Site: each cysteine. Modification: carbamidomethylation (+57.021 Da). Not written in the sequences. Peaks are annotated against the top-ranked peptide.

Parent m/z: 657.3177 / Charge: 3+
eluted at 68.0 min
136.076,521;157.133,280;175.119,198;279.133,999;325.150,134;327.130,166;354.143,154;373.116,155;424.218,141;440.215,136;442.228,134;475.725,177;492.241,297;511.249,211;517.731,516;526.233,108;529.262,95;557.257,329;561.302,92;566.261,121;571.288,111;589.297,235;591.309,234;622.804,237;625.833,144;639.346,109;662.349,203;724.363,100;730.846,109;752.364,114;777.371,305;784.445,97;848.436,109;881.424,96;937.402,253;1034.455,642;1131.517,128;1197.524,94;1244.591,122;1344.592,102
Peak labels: y1 = 175.119, y4 = 492.241, y5 = 591.309, y6 = 662.349, y7 = 777.371, y8 = 937.402, y9 = 1034.455, y9^2+ = 517.731, y10 = 1197.524, y11 = 1344.592, a2 = 157.133, int. PCD = 373.116, int. PGSTV = 442.228, int. PGSTVF = 589.297, immonium Y = 136.076
Suggested sequence: AIPGSTVFYPCDAVSTER - 99%
PTMs: only the fixed ones; Elemental formula: C86H132N22O29S; Theoretical neutral mass: 1968.9251 Da; Intensity explained: 49%; Bond coverage: 9 of 17; Organism: Nasonia vitripennis

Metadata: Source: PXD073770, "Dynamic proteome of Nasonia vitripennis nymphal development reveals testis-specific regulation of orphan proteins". The analysed material came from Nasonia vitripennis. The digesting enzyme was trypsin. The instrument was Q Exactive HF.